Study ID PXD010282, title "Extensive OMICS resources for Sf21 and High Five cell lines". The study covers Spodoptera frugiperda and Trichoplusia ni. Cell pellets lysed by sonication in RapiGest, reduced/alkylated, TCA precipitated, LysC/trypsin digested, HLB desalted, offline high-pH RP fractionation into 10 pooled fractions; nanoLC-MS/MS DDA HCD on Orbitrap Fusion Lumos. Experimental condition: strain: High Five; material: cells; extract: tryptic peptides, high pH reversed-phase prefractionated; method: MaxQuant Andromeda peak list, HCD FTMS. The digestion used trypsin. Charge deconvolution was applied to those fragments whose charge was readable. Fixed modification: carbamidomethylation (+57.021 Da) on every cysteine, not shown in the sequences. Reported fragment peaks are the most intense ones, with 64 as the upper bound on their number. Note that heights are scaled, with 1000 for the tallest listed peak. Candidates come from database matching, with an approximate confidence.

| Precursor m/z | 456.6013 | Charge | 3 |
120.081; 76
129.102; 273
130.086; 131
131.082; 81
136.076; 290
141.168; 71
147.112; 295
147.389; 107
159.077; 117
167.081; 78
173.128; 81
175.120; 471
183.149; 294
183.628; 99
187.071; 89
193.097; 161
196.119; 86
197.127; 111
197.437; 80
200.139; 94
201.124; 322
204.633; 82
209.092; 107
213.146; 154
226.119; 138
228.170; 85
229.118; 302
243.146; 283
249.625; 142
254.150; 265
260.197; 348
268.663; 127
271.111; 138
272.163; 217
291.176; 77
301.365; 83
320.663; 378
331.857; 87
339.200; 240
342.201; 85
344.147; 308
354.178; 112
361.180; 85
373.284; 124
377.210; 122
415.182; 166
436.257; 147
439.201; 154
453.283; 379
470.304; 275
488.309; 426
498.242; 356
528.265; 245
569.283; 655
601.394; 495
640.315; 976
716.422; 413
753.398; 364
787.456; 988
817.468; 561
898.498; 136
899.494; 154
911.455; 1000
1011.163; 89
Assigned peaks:
ion	m/z
y1	147.11
y2	260.20
y3	373.28
y4	488.31
y5	601.39
y6	716.42
y7	787.46
b2	243.15
b4	453.28
b5(2+)	291.18
y1-H2O	129.10
y1-NH3	130.09
y4-H2O	470.30
y8-NH3	898.50
b2-NH3	226.12
b4-NH3	436.26
int. LDI	342.20
int. DLD	344.15
int. ADLD	415.18
y8-NH3+i	899.49
Proposed peptides:
1. NKPIQADLDIIK: 99%
Modified residues: none; Calculated mass: 1366.7820 Da; Error: +0.0 ppm; Share of listed intensity explained: 36%; Backbone bonds with an ion: 9 of 11; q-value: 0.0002; Neutral mass: 1366.782 Da; Stretches of unproven order: N1-K2, P3-I4